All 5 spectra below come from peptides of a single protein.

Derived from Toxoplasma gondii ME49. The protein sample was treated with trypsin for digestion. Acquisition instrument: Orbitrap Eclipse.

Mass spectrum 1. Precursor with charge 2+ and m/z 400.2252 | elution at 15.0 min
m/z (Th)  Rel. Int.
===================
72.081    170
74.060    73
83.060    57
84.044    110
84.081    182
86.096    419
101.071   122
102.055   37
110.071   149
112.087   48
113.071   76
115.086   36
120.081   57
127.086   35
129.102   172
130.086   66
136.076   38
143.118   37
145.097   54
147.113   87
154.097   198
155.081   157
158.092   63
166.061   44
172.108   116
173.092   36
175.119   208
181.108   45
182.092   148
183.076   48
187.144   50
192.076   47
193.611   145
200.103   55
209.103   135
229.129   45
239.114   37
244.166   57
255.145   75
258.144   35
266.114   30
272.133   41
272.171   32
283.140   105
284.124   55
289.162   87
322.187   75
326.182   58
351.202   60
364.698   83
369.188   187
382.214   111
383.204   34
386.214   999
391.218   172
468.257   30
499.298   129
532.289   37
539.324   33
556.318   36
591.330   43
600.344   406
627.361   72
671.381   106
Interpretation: QATLPGGR
Estimated probability: 0.99
Annotated peaks:
- imm. T, 74.060
- imm. Q-NH3, 84.044
- imm. L/I, 86.096
- a1, 101.071
- imm. R-NH3, 112.087
- internal PG-CO, 127.086
- internal AT-CO, 145.097
- internal PG, 155.081
- y1-NH3, 158.092
- a2, 172.108
- internal AT, 173.092
- y1, 175.119
- b2-H2O, 182.092
- b2-NH3, 183.076
- y4²⁺, 193.611
- b2, 200.103
- y3-NH3, 272.133
- b3-H2O, 283.140
- b3-NH3, 284.124
- y3, 289.162
- y4-NH3, 369.188
- y4, 386.214
- precursor-H2O²⁺, 391.218
- y5, 499.298
- y6, 600.344
- y7, 671.381

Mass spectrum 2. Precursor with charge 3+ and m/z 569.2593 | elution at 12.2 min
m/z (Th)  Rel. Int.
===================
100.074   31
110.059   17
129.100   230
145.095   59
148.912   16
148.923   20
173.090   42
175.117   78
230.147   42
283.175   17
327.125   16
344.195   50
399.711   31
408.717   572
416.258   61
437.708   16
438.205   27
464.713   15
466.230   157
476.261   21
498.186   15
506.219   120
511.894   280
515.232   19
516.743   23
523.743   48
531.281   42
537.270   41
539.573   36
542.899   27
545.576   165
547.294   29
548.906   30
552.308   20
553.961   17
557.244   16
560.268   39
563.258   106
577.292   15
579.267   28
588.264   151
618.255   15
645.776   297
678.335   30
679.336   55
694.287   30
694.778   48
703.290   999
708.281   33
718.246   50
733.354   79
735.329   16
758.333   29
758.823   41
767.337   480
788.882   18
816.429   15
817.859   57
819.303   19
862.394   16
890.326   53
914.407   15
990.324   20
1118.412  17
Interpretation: ATKDDEDDERDLQR
Estimated probability: 0.99
Annotated peaks:
- a2, 145.095
- b2, 173.090
- y1, 175.117
- internal TK, 230.147
- b3-H2O, 283.175
- y5²⁺, 344.195
- y6-H2O²⁺, 399.711
- y6²⁺, 408.717
- y3, 416.258
- y7²⁺, 466.230
- y12³⁺, 511.894
- y8-NH3²⁺, 515.232
- y8²⁺, 523.743
- y4, 531.281
- y13³⁺, 545.576
- y9²⁺, 588.264
- y10²⁺, 645.776
- y11-H2O²⁺, 694.287
- y11-NH3²⁺, 694.778
- y11²⁺, 703.290
- y12-H2O²⁺, 758.333
- y12-NH3²⁺, 758.823
- y12²⁺, 767.337
- y6, 816.429
- y13²⁺, 817.859
- b8, 890.326

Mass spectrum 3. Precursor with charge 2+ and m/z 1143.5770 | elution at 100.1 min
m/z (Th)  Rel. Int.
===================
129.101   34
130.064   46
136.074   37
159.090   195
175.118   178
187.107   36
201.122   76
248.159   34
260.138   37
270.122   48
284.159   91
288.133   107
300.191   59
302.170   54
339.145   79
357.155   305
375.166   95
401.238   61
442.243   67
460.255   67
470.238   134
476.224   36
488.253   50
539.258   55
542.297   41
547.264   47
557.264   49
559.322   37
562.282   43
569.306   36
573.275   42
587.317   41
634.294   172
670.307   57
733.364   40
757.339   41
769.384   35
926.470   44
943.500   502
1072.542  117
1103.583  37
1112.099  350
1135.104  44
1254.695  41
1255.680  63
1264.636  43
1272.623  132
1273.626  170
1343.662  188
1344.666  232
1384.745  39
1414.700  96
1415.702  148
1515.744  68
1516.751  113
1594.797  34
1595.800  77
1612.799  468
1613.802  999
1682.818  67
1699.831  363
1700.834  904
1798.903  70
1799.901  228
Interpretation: WTSLVSPTAAEAEPLVSAWDR
Estimated probability: 0.99
Annotated peaks:
- imm. W, 159.090
- y1, 175.118
- internal VS, 187.107
- internal SL, 201.122
- a2, 260.138
- b2-H2O, 270.122
- internal VSP, 284.159
- b2, 288.133
- internal SLV, 300.191
- internal TSL, 302.170
- b3-H2O, 357.155
- b3, 375.166
- internal TSLV, 401.238
- a4, 460.255
- b4-H2O, 470.238
- y3, 476.224
- b4, 488.253
- y4, 547.264
- a5, 559.322
- b5-H2O, 569.306
- b5, 587.317
- y5, 634.294
- y6, 733.364
- y8-NH3, 926.470
- b9, 943.500
- y9, 1072.542
- y11, 1272.623
- y11 13C, 1273.626
- b13, 1343.662
- b13 13C, 1344.666
- y13, 1414.700
- y13 13C, 1415.702
- y14, 1515.744
- y14 13C, 1516.751
- y15-H2O, 1594.797
- y15, 1612.799
- y16-NH3, 1682.818
- y16, 1699.831
- y17, 1798.903

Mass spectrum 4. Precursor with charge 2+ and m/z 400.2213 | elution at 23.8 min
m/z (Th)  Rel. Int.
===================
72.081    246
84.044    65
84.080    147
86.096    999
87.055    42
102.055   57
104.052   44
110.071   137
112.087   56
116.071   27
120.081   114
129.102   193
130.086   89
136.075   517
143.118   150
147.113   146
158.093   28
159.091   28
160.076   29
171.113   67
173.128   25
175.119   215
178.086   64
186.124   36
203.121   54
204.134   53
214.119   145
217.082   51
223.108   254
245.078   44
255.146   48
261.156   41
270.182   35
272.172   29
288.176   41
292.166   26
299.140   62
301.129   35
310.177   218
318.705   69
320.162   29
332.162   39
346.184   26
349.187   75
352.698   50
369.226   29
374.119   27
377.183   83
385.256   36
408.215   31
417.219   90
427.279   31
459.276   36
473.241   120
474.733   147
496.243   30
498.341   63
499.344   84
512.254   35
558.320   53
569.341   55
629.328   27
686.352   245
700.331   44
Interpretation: IGGVYYK
Estimated probability: 0.99
Annotated peaks:
- imm. V, 72.081
- imm. K-NH3, 84.080
- imm. L/I, 86.096
- y1-H2O, 129.102
- y1-NH3, 130.086
- imm. Y, 136.075
- a2, 143.118
- y1, 147.113
- b2, 171.113
- internal GGV, 214.119
- y2-H2O, 292.166
- y2, 310.177
- internal GVY, 320.162
- internal GGVY, 377.183
- y3, 473.241
- y5, 629.328
- y6, 686.352

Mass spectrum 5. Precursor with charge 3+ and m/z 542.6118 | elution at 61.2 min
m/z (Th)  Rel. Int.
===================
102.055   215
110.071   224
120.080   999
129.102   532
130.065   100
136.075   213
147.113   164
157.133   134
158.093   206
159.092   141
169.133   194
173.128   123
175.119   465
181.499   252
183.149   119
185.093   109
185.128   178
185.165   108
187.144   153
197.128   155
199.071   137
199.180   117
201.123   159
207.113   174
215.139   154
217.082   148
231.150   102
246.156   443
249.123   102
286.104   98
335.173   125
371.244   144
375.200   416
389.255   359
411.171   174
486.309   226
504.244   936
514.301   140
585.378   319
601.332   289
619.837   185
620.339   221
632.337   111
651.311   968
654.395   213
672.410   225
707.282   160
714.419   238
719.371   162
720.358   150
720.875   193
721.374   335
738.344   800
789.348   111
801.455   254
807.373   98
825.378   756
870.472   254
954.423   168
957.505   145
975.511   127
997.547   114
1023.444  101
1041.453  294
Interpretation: KLFPVSESSFEEAR
Estimated probability: 0.99
Annotated peaks:
- imm. E, 102.055
- imm. F, 120.080
- y1-NH3, 158.093
- internal PV-CO, 169.133
- y1, 175.119
- internal PV, 197.128
- internal SE-H2O, 199.071
- internal SE, 217.082
- y2, 246.156
- b3-H2O, 371.244
- y3, 375.200
- b3, 389.255
- b4, 486.309
- y4, 504.244
- b5, 585.378
- y5, 651.311
- b6-H2O, 654.395
- b6, 672.410
- y6, 738.344
- b7, 801.455
- y7-H2O, 807.373
- y7, 825.378
- b8-H2O, 870.472
- y8, 954.423
- b9-H2O, 957.505
- b9, 975.511
- y9-H2O, 1023.444
- y9, 1041.453

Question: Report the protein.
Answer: AP2 domain transcription factor AP2XII-1 (AP2XII1, S8EQW3).